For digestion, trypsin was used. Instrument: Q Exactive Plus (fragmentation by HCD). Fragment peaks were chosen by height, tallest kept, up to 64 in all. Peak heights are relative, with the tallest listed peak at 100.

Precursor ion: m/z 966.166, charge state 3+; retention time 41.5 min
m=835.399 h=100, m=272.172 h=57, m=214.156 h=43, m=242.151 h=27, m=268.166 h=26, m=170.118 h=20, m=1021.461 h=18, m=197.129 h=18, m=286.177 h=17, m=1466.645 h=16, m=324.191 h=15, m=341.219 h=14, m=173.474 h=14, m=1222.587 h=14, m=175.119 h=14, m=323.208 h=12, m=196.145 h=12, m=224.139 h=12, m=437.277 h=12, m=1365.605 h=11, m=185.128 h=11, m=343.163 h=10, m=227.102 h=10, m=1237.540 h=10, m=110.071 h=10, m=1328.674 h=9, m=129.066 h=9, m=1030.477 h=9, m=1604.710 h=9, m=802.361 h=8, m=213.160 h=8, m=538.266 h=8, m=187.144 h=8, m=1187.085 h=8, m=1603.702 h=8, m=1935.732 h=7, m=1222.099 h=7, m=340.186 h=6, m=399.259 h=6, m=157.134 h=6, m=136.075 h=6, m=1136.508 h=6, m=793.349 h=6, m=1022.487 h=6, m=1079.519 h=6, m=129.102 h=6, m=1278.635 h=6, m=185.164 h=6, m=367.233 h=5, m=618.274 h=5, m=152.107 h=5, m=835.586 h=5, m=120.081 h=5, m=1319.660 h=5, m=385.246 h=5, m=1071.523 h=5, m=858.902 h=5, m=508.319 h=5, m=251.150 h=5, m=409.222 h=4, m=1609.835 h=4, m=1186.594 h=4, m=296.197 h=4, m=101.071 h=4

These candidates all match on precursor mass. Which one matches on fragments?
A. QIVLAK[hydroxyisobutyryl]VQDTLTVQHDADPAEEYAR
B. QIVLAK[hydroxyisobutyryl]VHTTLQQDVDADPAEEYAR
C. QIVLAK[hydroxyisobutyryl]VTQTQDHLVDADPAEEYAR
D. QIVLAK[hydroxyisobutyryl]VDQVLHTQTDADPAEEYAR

QIVLAK[hydroxyisobutyryl]VDQVLHTQTDADPAEEYAR (D).

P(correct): 90%
Annotated peaks:
101.071,a1
110.071,H immonium
136.075,Y immonium
157.134,int(LA-CO)
175.119,y1
185.128,int(LA)
185.164,int(IV-CO)
213.160,int(IV)
214.156,a2
224.139,b2-H2O
242.151,b2
251.150,int(LH)
286.177,int(AK[hydroxyisobutyryl])
323.208,b3-H2O
324.191,b3-NH3
341.219,b3
343.163,int(VDQ)
385.246,int(AK[hydroxyisobutyryl]V)
399.259,int(LAK[hydroxyisobutyryl])
409.222,y3
437.277,b4-NH3
508.319,b5-NH3
538.266,y4
793.349,y14-H2O(2+)
802.361,y14(2+)
835.399,y7
858.902,y15(2+)
1021.461,y9
1079.519,y19(2+)
1136.508,y10
1186.594,y20(2+)
1222.099,y21(2+)
1237.540,y11
1278.635,y22(2+)
1319.660,y23-NH3(2+)
1365.605,y12
1466.645,y13
1603.702,y14
1604.710,y14 13C